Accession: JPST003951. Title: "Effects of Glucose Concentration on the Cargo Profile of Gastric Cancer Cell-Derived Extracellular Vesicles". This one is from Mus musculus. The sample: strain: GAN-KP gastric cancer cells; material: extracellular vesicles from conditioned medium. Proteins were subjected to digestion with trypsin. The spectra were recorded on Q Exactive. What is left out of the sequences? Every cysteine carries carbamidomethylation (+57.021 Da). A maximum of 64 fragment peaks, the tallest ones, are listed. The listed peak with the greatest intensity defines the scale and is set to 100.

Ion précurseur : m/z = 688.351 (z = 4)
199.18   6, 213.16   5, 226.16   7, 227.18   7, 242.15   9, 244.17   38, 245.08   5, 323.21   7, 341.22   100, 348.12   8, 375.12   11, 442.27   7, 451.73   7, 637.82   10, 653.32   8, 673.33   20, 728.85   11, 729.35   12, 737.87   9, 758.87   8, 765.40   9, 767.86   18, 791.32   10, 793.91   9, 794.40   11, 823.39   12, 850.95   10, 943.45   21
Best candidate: MDNSTIEFLLLQASDGIHHWTPPK (90%)
Mods: none
Matched intensity: 68%
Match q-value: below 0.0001
Source protein: Bis(5'-nucleosyl)-tetraphosphatase [asymmetrical] (Nudt2, P56380)
Organism: Mus musculus
Ion assignments: 341.22 is y3 | 244.17 is y2 | 673.33 is y12^2 | 729.35 is y13-NH3^2+i | 728.85 is y13-NH3^2 | 637.82 is y11^2 | 791.32 is b7 | 793.91 is y14^2 | 242.15 is int(LQ) | 765.40 is y6 | 451.73 is y7^2 | 323.21 is y3-H2O | 442.27 is y4 | 227.18 is int(LL) | 226.16 is y2-H2O | 199.18 is int(LL-CO)